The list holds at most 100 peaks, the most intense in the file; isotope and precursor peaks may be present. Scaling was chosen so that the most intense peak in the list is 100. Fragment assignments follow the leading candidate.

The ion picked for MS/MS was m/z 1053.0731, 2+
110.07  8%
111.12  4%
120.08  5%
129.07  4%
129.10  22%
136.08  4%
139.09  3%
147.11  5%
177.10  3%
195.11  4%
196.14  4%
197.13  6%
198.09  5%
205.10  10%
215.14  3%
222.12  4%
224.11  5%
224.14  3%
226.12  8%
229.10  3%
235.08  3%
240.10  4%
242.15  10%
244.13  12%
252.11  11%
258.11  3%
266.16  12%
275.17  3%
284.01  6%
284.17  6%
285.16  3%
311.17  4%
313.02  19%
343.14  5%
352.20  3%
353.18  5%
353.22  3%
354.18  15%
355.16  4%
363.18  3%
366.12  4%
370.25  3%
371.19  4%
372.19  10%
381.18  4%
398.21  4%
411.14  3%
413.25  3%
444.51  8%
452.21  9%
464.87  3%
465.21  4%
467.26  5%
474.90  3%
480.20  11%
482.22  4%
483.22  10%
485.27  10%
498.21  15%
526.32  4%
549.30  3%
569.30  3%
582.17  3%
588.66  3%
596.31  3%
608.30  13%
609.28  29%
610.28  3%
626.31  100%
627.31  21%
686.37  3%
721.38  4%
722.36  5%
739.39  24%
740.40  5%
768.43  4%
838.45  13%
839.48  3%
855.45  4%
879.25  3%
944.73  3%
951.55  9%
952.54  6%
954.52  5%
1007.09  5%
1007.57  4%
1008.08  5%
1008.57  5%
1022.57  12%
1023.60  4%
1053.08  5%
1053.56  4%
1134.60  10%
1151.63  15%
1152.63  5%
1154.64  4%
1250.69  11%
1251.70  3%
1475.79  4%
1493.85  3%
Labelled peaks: 147.11 (y1), 284.17 (y2), 398.21 (y3), 626.31 (y5), 739.39 (y6), 838.45 (y7), 951.55 (y8), 1022.57 (y9), 1151.63 (y10), 1250.69 (y11), 244.13 (b2), 372.19 (b3), 485.27 (b4), 855.45 (b7), 954.52 (b8), 129.10 (y1-H2O), 266.16 (y2-H2O), 381.18 (y3-NH3), 609.28 (y5-NH3), 722.36 (y6-NH3), 1134.60 (y10-NH3), 1475.79 (y13-NH3), 226.12 (b2-H2O), 354.18 (b3-H2O), 355.16 (b3-NH3), 467.26 (b4-H2O), 596.31 (b5-NH3), 569.30 (b10-NH3^2), 1053.08 (p^2), 224.11 (internal-NH-CO), 229.10 (internal-PM), 240.10 (internal-QE-H2O), 242.15 (internal-QI), 252.11 (internal-NH), 258.11 (internal-QE), 343.14 (internal-PMN), 353.18 (internal-IQE-H2O), 370.25 (internal-KQI), 371.19 (internal-IQE), 480.20 (internal-PMNH), 110.07 (immonium H), 610.28 (y5-NH3 iso1), 627.31 (y5 iso1), 740.40 (y6 iso1), 952.54 (y8 iso1), 1152.63 (y10 iso1), 1251.70 (y11 iso1)
Leading candidate: DKQIQELVEAIVLPMNHK
Certainty: almost certain, 99%
PTMs: none
Formula: C93H157N25O28S
Calculated mass: 2104.1351 Da
Intensity explained: 66%
Species: Homo sapiens
Observed mass: 2104.132 Da

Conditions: Taxonomy: Homo sapiens. Fragmentation type: HCD.